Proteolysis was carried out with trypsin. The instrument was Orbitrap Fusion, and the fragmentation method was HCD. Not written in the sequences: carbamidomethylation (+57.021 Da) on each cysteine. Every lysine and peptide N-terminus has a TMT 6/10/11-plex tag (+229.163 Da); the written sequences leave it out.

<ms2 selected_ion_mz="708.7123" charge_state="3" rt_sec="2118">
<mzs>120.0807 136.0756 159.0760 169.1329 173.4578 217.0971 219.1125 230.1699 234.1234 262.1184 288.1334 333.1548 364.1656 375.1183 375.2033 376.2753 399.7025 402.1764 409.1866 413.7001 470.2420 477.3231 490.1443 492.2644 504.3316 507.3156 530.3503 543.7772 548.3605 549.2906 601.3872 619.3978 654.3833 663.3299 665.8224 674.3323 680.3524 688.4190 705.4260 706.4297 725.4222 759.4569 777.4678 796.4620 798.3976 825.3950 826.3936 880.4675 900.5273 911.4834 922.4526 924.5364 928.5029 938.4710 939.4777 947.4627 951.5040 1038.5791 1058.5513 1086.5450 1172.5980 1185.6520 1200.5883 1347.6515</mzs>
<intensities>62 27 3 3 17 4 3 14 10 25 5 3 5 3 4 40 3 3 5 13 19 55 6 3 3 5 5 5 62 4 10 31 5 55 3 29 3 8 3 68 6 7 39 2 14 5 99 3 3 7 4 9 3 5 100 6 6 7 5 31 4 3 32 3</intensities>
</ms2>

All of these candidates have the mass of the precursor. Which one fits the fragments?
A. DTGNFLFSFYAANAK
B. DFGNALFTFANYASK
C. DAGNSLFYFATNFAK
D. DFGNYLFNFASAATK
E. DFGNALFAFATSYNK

D, peptide DFGNYLFNFASAATK.

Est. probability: 0.99
Ion assignments: 120.0807 -> imm. F | 136.0756 -> imm. Y | 159.0760 -> AS internal | 219.1125 -> FA internal | 230.1699 -> tag ion | 234.1234 -> FN-CO internal | 262.1184 -> FN internal | 333.1548 -> NFA internal | 375.2033 -> LFN internal | 376.2753 -> y1+ | 409.1866 -> FNF internal | 477.3231 -> y2+ | 492.2644 -> b2+ | 530.3503 -> y3-H2O+ | 548.3605 -> y3+ | 549.2906 -> b3+ | 601.3872 -> y4-H2O+ | 619.3978 -> y4+ | 663.3299 -> b4+ | 688.4190 -> y5-H2O+ | 706.4297 -> y5+ | 759.4569 -> y6-H2O+ | 777.4678 -> y6+ | 798.3976 -> a5+ | 826.3936 -> b5+ | 911.4834 -> a6+ | 922.4526 -> b6-NH3+ | 924.5364 -> y7+ | 939.4777 -> b6+ | 1038.5791 -> y8+ | 1058.5513 -> a7+ | 1086.5450 -> b7+ | 1172.5980 -> a8+ | 1185.6520 -> y9+ | 1200.5883 -> b8+ | 1347.6515 -> b9+